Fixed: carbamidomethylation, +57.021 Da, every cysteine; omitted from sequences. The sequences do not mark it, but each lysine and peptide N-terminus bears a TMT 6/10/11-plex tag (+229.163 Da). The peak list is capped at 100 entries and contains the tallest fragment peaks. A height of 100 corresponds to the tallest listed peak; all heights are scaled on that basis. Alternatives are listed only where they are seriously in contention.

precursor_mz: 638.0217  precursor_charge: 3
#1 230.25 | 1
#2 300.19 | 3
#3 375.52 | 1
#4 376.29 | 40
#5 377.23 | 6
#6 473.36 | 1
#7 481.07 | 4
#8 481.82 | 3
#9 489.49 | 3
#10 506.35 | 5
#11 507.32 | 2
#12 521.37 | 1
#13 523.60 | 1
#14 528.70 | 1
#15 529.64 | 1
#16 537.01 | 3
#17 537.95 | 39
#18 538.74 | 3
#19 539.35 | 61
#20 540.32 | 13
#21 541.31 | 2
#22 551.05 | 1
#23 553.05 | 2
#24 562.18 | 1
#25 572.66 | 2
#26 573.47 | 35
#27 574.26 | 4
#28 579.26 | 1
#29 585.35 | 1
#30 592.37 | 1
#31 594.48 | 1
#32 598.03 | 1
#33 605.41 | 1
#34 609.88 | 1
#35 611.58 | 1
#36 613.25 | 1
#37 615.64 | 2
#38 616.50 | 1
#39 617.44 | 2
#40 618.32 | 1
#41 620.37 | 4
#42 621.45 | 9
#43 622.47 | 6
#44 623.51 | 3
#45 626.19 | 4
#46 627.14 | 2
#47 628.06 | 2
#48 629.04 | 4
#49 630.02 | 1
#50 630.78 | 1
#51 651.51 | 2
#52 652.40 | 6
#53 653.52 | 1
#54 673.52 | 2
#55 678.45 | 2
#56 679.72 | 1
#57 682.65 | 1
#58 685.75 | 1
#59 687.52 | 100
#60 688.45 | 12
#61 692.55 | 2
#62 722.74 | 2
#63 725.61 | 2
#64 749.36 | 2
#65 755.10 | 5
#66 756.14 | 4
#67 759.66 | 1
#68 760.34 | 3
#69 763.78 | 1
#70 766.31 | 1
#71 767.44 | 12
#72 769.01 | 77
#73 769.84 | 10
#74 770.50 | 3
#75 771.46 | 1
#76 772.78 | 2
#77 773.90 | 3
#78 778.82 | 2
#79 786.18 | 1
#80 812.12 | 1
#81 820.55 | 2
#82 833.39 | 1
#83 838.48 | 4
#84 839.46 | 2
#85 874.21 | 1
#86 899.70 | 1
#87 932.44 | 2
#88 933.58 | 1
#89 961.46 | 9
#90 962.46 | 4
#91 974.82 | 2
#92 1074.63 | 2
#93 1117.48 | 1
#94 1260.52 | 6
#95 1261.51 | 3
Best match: YIS(fo)PDQLADLYK
Est. probability: 90%
Mods: formylation on S3 | Calculated monoisotopic mass: 1911.0395 Da | Mass error: +2.0 ppm | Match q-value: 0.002 | Taxon: Homo sapiens
Annotation:
m/z 687.52: b10^2
m/z 769.01: b11^2
m/z 539.35: y2
m/z 376.29: y1
m/z 537.95: b7^2
m/z 573.47: b8^2
m/z 767.44: y4
m/z 621.45: b3
m/z 961.46: b6
m/z 377.23: y1 iso1
m/z 1260.52: b9
m/z 652.40: y3
m/z 506.35: b2
m/z 962.46: b6 iso1
m/z 838.48: y5
m/z 1261.51: b9 iso1
m/z 507.32: b2 iso1
m/z 839.46: y5 iso1
m/z 653.52: y3 iso1

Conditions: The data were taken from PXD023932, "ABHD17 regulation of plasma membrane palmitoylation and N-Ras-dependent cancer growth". Species sampled: Homo sapiens. Sample details: strain: OCI-AML3; material: cells. Proteolysis: trypsin. Fragmentation method: CID. Fragment m/z values are accurate only to about 0.5.